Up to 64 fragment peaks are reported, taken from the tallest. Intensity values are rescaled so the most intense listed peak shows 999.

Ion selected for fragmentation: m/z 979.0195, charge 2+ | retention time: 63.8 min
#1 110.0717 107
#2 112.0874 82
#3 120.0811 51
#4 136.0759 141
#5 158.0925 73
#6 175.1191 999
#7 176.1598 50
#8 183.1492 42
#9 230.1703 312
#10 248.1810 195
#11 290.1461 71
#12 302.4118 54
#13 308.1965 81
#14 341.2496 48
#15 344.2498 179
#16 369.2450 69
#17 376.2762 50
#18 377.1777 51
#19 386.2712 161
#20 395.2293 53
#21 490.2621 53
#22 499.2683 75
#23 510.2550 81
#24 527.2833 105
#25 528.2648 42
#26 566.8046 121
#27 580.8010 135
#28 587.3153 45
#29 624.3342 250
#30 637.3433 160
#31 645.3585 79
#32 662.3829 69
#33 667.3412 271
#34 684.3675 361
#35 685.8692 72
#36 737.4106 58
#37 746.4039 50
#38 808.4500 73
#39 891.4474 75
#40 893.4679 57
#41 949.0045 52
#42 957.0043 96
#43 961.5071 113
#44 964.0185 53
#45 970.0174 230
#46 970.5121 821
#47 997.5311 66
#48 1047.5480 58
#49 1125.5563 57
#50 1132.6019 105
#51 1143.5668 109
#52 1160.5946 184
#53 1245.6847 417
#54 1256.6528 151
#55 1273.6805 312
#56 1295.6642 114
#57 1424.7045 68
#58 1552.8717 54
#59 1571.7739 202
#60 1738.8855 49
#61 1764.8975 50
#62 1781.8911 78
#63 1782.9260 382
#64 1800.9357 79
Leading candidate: [TMT6plex]-RFETFSYLPPLSDR (almost certain)
Molecular formula: C88[13C]4H138N21[15N]O25
Cleavages seen: 12 of 13
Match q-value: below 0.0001
Precursor neutral mass: 1956.024 Da
Order taken from the database: T4-F5
Fragment assignments: 112.0874: imm R-NH3, 120.0811: imm F, 136.0759: imm Y, 158.0925: y1-NH3, 175.1191: y1, 230.1703: cleaved tag, 290.1461: y2, 308.1965: internal LPP, 377.1777: y3, 386.2712: b1, 395.2293: internal PPLS, 490.2621: y4, 510.2550: internal PPLSD, 580.8010: b7(2+), 587.3153: y5, 637.3433: b8(2+), 645.3585: b3-NH3, 662.3829: b3, 667.3412: y6-NH3, 684.3675: y6, 685.8692: b9(2+), 746.4039: b4-NH3, 893.4679: b5-NH3, 970.0174: prec-H2O(2+), 970.5121: prec-NH3(2+), 997.5311: b6, 1047.5480: y9, 1132.6019: a7, 1143.5668: b7-NH3, 1160.5946: b7, 1245.6847: a8, 1256.6528: b8-NH3, 1273.6805: b8, 1295.6642: y11, 1424.7045: y12, 1571.7739: y13, 1782.9260: b13

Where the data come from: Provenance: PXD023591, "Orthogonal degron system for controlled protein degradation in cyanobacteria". Source species: Synechococcus elongatus PCC 7942 = FACHB-805. The study installs and optimizes an orthogonal degron system for inducible, controlled protein degradation in the cyanobacterium Synechococcus elongatus PCC 7942. Proteome-wide effects were assessed by TMT-labelled quantitative proteomics comparing uninduced cultures with cultures induced for 2 h and 4 h, three replicates each, all multiplexed in one run. Digestion of the proteins employed trypsin.